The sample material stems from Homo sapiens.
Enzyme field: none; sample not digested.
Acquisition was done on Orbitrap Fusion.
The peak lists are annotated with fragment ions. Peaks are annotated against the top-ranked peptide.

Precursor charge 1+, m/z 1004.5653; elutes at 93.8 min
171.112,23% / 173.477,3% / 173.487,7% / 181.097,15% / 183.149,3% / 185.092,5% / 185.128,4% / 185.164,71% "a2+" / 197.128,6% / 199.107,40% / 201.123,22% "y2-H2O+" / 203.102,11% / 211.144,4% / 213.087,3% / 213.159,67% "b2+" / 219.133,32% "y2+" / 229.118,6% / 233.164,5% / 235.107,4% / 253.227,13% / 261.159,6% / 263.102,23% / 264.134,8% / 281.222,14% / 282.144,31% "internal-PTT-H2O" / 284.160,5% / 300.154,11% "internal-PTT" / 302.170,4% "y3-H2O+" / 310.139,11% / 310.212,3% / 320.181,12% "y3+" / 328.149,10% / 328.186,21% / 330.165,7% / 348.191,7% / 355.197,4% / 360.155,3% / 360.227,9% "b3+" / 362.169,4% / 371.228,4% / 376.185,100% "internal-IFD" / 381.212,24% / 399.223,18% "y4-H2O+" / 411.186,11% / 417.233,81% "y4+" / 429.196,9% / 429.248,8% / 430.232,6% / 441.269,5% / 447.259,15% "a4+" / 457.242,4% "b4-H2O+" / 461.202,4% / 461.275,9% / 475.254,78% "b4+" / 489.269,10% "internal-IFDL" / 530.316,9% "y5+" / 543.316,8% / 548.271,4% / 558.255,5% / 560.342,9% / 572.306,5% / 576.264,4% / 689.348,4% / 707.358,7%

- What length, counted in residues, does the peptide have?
  9 residues long.

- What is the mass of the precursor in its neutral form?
  From (m/z − 1.00728) × 1 we get 1003.558 Da.

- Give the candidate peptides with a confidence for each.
  1. VIFDLPTTV, probability 0.99

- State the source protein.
  Katanin-interacting protein (KATNIP, O60303), residues 1489 to 1497.

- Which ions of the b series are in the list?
  b2, b3 and b4.